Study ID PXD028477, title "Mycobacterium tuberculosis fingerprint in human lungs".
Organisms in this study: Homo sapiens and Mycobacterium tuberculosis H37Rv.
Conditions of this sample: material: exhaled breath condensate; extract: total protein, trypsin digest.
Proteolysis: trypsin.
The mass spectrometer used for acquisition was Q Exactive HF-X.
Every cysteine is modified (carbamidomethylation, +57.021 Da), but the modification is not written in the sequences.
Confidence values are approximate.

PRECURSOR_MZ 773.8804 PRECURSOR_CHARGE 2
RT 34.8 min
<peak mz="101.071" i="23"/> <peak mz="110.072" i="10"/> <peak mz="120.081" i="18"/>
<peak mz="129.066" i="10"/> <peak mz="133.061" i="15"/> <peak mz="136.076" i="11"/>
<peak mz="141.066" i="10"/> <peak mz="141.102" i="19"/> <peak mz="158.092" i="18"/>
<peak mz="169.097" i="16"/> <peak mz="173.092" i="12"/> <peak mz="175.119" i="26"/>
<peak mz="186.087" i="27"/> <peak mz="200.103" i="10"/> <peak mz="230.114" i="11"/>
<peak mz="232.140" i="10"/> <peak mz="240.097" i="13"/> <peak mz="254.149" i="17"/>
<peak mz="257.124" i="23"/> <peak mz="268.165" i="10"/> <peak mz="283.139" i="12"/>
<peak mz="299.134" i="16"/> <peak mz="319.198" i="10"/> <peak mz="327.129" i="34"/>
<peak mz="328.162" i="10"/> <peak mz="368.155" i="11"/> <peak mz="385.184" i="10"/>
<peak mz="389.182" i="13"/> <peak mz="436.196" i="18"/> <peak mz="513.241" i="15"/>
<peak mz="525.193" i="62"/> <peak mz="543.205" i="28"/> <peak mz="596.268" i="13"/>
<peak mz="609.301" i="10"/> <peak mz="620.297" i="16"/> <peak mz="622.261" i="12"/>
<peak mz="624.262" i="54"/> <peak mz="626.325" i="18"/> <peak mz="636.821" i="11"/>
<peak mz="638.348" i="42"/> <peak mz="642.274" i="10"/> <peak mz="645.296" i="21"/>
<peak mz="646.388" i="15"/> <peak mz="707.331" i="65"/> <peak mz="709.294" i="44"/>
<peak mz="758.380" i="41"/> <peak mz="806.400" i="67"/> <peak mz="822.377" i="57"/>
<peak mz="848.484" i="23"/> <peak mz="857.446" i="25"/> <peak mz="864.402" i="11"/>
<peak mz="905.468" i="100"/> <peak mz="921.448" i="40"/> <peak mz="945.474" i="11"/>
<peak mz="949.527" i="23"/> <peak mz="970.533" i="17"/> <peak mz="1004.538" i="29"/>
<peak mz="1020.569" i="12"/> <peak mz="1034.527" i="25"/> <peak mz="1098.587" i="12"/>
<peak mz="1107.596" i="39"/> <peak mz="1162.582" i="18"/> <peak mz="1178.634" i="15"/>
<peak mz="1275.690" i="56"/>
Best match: NAAQQLVLSADNM[Oxidation]R
Conf.: 0.90
PTMs: oxidation on M13
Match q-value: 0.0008
Source protein: ESX-1 secretion-associated protein EspB (espB, P9WJD9)
Protein positions: 44-57
Stretches of unproven order: N1-A2, A10-D11, N12-M13
Peak identities: 101.071 (imm. Q); 158.092 (a2); 175.119 (y1); 186.087 (b2); 240.097 (b3-NH3); 257.124 (b3); 328.162 (int AQQ); 368.155 (b4-NH3); 385.184 (b4); 436.196 (y3); 513.241 (b5); 609.301 (b6-NH3); 622.261 (y5); 626.325 (b6); 636.821 (y11-H2O^2+); 645.296 (y6-CH4SO); 709.294 (y6); 758.380 (y7-CH4SO); 822.377 (y7); 857.446 (y8-CH4SO); 921.448 (y8); 970.533 (y9-CH4SO); 1034.527 (y9); 1098.587 (y10-CH4SO); 1162.582 (y10)